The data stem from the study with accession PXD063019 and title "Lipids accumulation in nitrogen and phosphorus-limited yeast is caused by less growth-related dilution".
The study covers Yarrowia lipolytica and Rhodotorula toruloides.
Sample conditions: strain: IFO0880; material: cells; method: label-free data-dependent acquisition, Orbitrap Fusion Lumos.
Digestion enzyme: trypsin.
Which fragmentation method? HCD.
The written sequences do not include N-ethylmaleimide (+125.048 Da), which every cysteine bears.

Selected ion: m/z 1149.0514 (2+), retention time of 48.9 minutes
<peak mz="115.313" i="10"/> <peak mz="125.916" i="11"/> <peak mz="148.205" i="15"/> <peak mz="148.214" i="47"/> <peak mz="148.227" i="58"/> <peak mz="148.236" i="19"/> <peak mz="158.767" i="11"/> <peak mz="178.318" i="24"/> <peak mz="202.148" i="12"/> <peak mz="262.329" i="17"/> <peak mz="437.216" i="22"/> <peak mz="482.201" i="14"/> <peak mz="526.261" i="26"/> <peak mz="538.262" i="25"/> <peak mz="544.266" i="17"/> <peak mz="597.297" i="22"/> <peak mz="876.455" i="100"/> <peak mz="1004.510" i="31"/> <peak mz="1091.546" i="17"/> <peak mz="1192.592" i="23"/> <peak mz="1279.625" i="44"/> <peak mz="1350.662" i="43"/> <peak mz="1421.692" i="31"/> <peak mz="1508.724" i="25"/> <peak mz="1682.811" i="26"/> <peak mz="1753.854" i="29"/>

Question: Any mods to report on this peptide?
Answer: Negative.

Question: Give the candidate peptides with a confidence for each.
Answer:
* SAAATAAASSSAASTSQPQLTFDR 0.99

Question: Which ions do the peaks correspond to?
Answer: y3 at 437.216; y4 at 538.262; y7 at 876.455; y8 at 1004.510; y9 at 1091.546; y10 at 1192.592; y11 at 1279.625; y12 at 1350.662; y13 at 1421.692; y14 at 1508.724; y16 at 1682.811; y17 at 1753.854; b7 at 544.266; b7-H2O at 526.261; b8-H2O at 597.297

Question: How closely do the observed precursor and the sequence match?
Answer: A theoretical m/z of 1149.0538 puts the error at -2.1 ppm.

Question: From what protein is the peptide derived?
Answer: U3 snoRNP-associated protein Rrp5 (AAT19DRAFT_14371, A0A2T0ABG3, Rhodotorula toruloides), residues 827 to 850 (not unique: other genes encoding it, 1).